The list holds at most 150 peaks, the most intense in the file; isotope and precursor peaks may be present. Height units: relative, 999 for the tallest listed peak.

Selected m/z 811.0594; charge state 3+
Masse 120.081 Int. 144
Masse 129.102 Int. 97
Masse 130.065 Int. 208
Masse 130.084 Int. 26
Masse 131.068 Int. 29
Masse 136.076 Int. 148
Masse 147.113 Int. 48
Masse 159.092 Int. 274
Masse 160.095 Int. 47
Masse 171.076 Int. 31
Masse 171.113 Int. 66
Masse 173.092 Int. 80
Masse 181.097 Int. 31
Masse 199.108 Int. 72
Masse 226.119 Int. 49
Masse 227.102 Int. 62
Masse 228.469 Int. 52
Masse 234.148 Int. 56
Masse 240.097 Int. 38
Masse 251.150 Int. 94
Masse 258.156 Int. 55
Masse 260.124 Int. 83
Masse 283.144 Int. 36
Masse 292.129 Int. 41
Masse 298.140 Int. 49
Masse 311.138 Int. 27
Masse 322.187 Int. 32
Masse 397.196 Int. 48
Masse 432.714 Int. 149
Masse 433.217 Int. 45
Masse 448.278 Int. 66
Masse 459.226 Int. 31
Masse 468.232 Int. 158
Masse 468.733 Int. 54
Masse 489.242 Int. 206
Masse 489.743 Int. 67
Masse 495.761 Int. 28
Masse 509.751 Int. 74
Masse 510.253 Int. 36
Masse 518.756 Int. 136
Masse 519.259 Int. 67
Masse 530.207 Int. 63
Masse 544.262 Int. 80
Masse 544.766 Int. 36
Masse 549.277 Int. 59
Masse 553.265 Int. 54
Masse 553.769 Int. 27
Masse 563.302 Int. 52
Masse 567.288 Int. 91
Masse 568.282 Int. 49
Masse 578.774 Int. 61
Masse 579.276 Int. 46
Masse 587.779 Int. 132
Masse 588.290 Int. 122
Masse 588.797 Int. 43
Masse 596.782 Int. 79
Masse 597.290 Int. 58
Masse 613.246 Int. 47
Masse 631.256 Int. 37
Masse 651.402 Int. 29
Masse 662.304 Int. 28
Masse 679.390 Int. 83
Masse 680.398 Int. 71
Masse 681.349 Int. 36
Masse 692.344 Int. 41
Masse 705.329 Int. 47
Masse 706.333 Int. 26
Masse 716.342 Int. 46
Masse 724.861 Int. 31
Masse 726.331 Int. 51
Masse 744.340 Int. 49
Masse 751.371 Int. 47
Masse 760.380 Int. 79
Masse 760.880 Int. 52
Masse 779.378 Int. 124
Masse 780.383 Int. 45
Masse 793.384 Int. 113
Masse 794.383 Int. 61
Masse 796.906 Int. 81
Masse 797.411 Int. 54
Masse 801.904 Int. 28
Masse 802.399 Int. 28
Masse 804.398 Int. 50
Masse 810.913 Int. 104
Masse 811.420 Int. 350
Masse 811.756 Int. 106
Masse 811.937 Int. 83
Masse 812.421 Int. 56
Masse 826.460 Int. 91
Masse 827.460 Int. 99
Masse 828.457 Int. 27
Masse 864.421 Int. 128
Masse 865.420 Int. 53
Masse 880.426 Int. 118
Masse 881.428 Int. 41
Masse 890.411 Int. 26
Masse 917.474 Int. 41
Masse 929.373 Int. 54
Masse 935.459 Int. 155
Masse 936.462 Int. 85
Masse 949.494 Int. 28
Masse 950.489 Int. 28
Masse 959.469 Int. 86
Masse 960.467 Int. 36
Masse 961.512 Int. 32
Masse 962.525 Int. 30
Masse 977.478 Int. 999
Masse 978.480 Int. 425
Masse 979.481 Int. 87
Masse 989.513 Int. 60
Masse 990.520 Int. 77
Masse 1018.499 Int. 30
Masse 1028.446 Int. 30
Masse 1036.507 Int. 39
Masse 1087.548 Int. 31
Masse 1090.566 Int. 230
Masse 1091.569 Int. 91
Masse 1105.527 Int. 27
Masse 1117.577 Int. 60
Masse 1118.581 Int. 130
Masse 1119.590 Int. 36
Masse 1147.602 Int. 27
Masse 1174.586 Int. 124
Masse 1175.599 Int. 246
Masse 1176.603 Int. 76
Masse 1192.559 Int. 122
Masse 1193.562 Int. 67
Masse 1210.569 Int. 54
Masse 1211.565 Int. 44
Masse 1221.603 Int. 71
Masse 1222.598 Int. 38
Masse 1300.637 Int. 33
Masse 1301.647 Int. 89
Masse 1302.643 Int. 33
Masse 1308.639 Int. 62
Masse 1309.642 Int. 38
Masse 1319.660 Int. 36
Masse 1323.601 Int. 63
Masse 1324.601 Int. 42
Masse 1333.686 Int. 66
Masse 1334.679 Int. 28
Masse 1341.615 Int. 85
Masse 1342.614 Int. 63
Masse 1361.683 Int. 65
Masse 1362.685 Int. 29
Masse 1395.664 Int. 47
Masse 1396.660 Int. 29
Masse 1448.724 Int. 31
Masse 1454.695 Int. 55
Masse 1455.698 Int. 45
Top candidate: LHAGSTPEAATSSMLPTSEDTLSK
Confidence: 0.99
Lower-ranked matches: -
Mods: none
Elemental formula: C101H167N27O40S
Theoretical neutral mass: 2430.1584 Da
Explained intensity: 55%
Source protein: Zinc finger protein castor homolog 1 (CASZ1, Q86V15)
Residues: 209-232
Annotated peaks:
mz,ion
147.113,y1+
234.148,y2+
448.278,y4+
563.302,y5+
692.344,y6+
779.378,y7+
880.426,y8+
977.478,y9+
489.242,y9++
1090.566,y10+
1221.603,y11+
1308.639,y12+
1395.664,y13+
251.150,b2+
322.187,b3+
567.288,b6+
793.384,b8+
397.196,b8++
864.421,b9+
432.714,b9++
935.459,b10+
468.232,b10++
1036.507,b11+
518.756,b11++
1210.569,b13+
1341.615,b14+
1454.695,b15+
129.102,y1-H2O+
130.084,y1-NH3+
959.469,y9-H2O+
549.277,b6-H2O+
459.226,b10-H2O++
1018.499,b11-H2O+
509.751,b11-H2O++
1105.527,b12-H2O+
553.265,b12-H2O++
1192.559,b13-H2O+
596.782,b13-H2O++
1323.601,b14-H2O+
662.304,b14-H2O++
171.113,internal TP-CO
173.092,internal AT
181.097,internal TP-H2O
199.108,internal TP
227.102,internal PE
260.124,internal ATS
298.140,internal PEA
530.207,internal PTSED
631.256,internal PTSEDT
433.217,b9++ 13C
468.733,b10++ 13C
489.743,y9++ 13C
510.253,b11-H2O++ 13C
519.259,b11++ 13C
553.769,b12-H2O++ 13C
780.383,y7+ 13C
794.383,b8+ 13C
865.420,b9+ 13C
881.428,y8+ 13C
936.462,b10+ 13C
960.467,y9-H2O+ 13C
978.480,y9+ 13C
979.481,y9+ 13C2
1091.569,y10+ 13C
1193.562,b13-H2O+ 13C
1211.565,b13+ 13C
1222.598,y11+ 13C
1309.642,y12+ 13C
1324.601,b14-H2O+ 13C
1342.614,b14+ 13C
1396.660,y13+ 13C
1455.698,b15+ 13C

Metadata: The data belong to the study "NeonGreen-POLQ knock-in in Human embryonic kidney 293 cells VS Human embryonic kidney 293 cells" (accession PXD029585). The sample originates from Homo sapiens. Experimental condition: strain: HEK-293T; material: nuclear extract; extract: mNeonGreen-Trap immunoprecipitation. Protease for the digest: trypsin. Instrument used: Orbitrap Exploris 480. Fragmentation used: HCD.